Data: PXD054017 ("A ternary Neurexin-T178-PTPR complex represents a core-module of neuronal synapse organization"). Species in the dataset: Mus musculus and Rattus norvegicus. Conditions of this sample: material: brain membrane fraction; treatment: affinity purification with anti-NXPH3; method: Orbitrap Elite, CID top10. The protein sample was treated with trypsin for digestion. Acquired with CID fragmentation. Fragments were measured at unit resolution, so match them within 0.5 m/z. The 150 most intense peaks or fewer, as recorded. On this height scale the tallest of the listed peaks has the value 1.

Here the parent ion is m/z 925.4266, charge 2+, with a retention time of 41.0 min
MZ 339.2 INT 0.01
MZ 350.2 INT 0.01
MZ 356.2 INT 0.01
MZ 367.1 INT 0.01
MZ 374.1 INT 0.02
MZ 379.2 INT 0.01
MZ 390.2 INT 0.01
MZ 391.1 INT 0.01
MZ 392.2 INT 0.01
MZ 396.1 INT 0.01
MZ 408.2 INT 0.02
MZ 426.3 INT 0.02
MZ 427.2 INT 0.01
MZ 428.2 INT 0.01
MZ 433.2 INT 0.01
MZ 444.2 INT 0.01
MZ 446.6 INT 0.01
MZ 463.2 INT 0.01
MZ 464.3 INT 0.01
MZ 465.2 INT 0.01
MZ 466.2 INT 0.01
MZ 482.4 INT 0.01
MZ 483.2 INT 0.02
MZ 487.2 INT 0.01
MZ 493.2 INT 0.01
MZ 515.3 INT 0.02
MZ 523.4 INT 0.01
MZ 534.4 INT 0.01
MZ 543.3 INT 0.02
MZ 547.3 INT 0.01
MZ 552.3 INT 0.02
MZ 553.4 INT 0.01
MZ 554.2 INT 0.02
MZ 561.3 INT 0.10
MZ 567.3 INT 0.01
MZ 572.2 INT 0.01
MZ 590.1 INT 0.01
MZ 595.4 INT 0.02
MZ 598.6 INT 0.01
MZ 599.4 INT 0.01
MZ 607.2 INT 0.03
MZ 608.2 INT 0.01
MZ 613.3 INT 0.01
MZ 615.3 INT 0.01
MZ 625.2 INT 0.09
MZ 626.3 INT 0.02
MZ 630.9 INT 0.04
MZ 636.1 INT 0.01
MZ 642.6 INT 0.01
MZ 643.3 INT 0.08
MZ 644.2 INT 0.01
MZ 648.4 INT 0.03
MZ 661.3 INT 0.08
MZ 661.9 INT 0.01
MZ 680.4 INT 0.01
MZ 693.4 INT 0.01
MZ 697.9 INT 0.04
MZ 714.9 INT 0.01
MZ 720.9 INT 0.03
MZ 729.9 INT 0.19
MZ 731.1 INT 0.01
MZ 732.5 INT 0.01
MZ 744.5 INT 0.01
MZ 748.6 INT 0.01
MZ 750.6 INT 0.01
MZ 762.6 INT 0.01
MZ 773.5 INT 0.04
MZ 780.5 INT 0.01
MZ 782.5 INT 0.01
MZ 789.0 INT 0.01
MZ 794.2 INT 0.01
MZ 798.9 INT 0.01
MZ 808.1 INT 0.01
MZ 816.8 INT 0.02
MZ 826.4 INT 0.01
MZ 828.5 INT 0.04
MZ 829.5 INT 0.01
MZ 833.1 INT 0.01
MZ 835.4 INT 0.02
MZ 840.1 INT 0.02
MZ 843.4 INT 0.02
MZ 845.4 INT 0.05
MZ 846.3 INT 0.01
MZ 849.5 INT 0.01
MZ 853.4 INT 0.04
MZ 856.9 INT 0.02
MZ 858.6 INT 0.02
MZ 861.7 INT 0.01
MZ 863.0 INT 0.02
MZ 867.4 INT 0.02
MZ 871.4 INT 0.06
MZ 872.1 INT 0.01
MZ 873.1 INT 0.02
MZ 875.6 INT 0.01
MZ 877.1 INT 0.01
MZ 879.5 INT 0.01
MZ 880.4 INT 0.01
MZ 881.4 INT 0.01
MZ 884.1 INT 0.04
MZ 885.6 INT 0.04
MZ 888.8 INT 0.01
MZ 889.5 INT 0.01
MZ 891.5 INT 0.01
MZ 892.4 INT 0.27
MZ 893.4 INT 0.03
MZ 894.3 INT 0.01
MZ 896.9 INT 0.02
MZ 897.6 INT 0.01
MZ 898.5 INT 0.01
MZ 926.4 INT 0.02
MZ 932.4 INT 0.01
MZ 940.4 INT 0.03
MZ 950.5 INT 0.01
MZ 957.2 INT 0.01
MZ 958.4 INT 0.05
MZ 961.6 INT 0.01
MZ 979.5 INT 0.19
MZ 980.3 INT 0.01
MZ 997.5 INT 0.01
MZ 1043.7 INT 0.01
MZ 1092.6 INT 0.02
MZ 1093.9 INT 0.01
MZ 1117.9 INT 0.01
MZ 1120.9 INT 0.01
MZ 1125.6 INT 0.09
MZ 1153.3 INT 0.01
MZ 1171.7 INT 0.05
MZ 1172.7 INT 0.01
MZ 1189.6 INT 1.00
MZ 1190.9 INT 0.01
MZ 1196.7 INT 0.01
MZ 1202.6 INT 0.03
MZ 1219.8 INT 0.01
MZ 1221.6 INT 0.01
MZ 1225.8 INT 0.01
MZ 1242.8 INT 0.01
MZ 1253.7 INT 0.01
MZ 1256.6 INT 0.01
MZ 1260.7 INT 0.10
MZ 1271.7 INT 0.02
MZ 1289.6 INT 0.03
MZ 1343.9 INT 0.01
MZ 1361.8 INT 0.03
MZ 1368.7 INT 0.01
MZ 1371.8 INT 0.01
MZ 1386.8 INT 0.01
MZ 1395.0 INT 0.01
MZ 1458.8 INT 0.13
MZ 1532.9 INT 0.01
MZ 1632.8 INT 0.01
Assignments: 543.3 y5-18 | 561.3 y5 | 630.9 y12^2 | 643.3 b7-18 | 644.2 b7-18 iso1 | 648.4 y6 | 661.3 b7 | 720.9 y14-18^2 | 729.9 y14^2 | 773.5 y15^2 | 853.4 b9-18 | 871.4 b9 | 892.4 y8 | 893.4 y8 iso1 | 940.4 b10-18 | 958.4 b10 | 979.5 y9 | 980.3 y9 iso1 | 1171.7 y11-18 | 1172.7 y11-18 iso1 | 1189.6 y11 | 1202.6 b12 | 1260.7 y12 | 1271.7 b13-18 | 1289.6 b13 | 1361.8 y13 | 1458.8 y14
Top candidate: GC(cam)SSPTAPLSPM(ox)SPPGYK [almost certain, 99%]
Error: +0.0 ppm
Intensity explained: 62%
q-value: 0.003
Peptide ends: one end was not made by the enzyme
Stretches of unproven order: G1-S3, P8-L9, P11-M12, P14-K18